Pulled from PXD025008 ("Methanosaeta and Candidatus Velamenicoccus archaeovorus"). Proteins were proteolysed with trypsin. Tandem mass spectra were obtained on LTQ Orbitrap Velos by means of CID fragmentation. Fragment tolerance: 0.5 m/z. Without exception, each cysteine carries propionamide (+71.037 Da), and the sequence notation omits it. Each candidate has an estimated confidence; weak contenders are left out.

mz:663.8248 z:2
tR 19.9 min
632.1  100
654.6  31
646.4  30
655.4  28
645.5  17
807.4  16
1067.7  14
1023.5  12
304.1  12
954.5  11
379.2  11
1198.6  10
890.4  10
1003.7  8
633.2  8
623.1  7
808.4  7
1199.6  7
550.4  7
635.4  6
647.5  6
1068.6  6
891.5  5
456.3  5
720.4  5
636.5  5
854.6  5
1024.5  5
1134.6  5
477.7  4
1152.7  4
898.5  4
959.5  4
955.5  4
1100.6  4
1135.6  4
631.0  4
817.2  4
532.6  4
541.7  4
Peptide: KMIM[Oxidation]SSSLEER, very high, 99%
Mods: oxidation on M4 | Formula: C53H95N15O20S2 | Monoisotopic mass: 1325.6319 Da | Explained intensity: 34% | Bond coverage: 7 of 10 | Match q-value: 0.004
Annotated peaks: 304.1 y2, 477.7 y8 2+, 654.6 parent-H2O 2+, 720.4 y6, 807.4 y7, 808.4 y7 isotope, 954.5 y8, 955.5 y8 isotope, 1023.5 b9, 1024.5 b9 isotope, 1067.7 y9, 1068.6 y9 isotope, 1134.6 b10-H2O, 1152.7 b10, 1198.6 y10, 1199.6 y10 isotope